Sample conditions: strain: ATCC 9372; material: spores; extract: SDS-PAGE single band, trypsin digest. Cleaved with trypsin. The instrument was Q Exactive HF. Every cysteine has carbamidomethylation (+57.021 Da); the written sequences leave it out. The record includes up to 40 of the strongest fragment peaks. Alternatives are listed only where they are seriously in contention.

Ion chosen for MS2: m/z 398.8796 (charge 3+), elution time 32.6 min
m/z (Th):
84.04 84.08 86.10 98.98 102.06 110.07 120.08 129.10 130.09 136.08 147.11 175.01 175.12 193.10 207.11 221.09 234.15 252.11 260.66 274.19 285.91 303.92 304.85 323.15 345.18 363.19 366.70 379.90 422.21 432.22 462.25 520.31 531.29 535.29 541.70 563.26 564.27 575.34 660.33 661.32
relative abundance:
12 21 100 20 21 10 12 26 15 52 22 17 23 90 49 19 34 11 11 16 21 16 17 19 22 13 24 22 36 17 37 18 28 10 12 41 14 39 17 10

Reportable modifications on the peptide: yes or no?
Negative.

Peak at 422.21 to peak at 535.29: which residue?
The spacing of 113.08 matches leucine or isoleucine (L/I), whose residue mass is 113.08.

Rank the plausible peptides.
HNAVIEGAEVR (prob. 99%)

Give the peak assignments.
84.04 immonium E-H2O, 86.10 immonium L/I, 102.06 immonium E, 110.07 immonium H, 175.12 y1, 252.11 b2, 274.19 y2, 323.15 b3, 422.21 b4, 531.29 y5, 535.29 b5, 660.33 y6

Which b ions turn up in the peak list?
b2, b3, b4 and b5.

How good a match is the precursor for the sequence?
Against the calculated m/z of 398.8790, the error is +1.4 ppm.

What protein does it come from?
Histidinol-phosphate aminotransferase (hisC, A0ABM5LY17), residues 120 to 130.